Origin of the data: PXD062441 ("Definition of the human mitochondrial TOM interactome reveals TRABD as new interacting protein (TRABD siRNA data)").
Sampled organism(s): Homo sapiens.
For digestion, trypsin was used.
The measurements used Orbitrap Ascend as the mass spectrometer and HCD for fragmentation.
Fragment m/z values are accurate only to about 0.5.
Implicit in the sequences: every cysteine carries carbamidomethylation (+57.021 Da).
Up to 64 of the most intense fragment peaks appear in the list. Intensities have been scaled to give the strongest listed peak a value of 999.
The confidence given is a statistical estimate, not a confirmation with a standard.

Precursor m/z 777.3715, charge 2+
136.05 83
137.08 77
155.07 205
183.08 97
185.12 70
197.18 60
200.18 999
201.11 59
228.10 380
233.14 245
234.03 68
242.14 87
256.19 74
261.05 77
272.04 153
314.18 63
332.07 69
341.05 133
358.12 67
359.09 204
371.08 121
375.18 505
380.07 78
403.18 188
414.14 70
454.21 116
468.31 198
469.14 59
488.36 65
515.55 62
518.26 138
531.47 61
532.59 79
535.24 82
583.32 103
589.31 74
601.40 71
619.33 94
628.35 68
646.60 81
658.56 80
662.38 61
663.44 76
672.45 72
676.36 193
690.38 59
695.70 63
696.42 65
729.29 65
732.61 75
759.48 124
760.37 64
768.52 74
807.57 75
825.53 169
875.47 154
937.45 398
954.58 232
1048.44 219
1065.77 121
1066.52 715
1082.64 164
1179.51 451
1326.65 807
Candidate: NIFIECTGTDFTK(+8) (prob. 0.99)
PTMs: a heavy SILAC label on K13 | Calculated mass: 1552.7323 Da | Bond coverage: 10 of 12 | Protein: Phenylalanine--tRNA ligase beta subunit (FARSB, Q9NSD9) | Observed mass: 1552.728 Da | Stretches of unproven order: N1-I2, C6-T7
Marked peaks:
155.07  y1
200.18  a2
228.10  b2
256.19  y2
358.12  b3-NH3
375.18  b3
403.18  y3
488.36  b4
518.26  y4
589.31  a5
601.40  y5-H2O
619.33  y5
676.36  y6
759.48  b6-H2O or y7-H2O
768.52  precursor-H2O++
937.45  y8
1048.44  y9-H2O
1066.52  y9
1179.51  y10
1326.65  y11